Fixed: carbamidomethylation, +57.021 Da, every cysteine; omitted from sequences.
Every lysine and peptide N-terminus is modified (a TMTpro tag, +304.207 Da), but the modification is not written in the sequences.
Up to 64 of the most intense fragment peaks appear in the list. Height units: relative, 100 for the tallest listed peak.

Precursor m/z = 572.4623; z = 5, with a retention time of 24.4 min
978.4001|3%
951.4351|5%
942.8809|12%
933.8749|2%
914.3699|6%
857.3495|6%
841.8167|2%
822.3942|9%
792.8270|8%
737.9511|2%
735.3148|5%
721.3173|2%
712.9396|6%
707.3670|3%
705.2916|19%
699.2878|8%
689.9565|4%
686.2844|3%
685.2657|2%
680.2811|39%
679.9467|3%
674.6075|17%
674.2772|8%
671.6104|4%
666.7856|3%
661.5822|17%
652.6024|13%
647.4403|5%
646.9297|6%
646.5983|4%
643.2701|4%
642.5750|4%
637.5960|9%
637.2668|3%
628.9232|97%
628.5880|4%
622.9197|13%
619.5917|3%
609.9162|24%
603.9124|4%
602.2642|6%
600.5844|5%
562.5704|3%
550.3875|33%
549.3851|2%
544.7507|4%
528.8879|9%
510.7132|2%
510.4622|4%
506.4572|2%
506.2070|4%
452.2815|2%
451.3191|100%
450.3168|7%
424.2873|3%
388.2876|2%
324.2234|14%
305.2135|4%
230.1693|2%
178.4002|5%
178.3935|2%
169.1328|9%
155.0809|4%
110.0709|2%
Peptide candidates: {"FAS(ph)DDEHDEHDENGATGPVK": "99%"}
Precursor error: +2.2 ppm
Bond coverage: 8 of 19
Protein's organism: Homo sapiens
Neutral mass: 2857.275 Da
Fragment ions: 110.07 imm(H), 155.08 internal GP, 305.21 cleaved tag, 324.22 y3²⁺, 424.29 a1, 451.32 y1, 452.28 b1, 544.75 b7-H3PO4²⁺, 550.39 y2, 602.26 b8-H3PO4²⁺, 642.58 b13³⁺, 647.44 y3, 661.58 b14³⁺, 666.79 b9-H3PO4²⁺, 685.27 b15³⁺, 707.37 b4-H3PO4, 735.31 b10-H3PO4²⁺, 737.95 b17³⁺, 792.83 b11-H3PO4²⁺, 822.39 b5-H3PO4, 841.82 b11²⁺, 857.35 b12-H3PO4²⁺, 914.37 b13-H3PO4²⁺, 942.88 b14-H3PO4²⁺, 951.44 b6-H3PO4, 978.40 b15-H3PO4²⁺

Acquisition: Biological source: Homo sapiens. Conditions of this sample: extract: phosphopeptide enrichment (Fe-NTA). Digestion: trypsin. Spectra were acquired by HCD fragmentation; the instrument was Orbitrap Fusion Lumos.